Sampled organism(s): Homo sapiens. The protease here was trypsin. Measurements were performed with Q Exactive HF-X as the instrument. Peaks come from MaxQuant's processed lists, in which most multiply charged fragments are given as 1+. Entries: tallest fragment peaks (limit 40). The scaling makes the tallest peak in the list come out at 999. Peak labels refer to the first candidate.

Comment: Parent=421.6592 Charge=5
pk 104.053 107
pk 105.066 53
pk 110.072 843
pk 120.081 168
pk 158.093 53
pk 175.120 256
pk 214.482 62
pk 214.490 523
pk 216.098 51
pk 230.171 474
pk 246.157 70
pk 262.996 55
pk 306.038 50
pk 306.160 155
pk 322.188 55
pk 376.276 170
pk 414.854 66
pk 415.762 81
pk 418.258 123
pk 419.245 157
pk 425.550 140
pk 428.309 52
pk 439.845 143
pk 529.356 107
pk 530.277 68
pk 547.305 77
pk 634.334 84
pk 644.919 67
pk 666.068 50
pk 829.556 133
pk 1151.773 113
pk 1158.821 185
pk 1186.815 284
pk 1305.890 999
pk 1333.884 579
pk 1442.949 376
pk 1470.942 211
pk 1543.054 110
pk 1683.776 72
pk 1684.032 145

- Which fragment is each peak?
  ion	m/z
y1+ +R	175.120
y2+ +M	306.160
y3+ +L	419.245
y4+ +Q	547.305
y5+ +S	634.334
b3+ +(+229.16)-K(+229.16)IE	829.556
b4+ +K(+229.16)	1186.815
b5+ +F	1333.884
b6+ +H	1470.942
y1-NH3+	158.093
y4-NH3+	530.277
a4+	1158.821
a5+	1305.890
a6+	1442.949
precursor-NH3^5	418.258
internal-SQ	216.098
Imm-M	104.053
Imm-H	110.072
Imm-F	120.081
intact tag	230.171

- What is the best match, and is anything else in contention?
  (+229.16)-K(+229.16)IEK(+229.16)FHSQLMR (confident)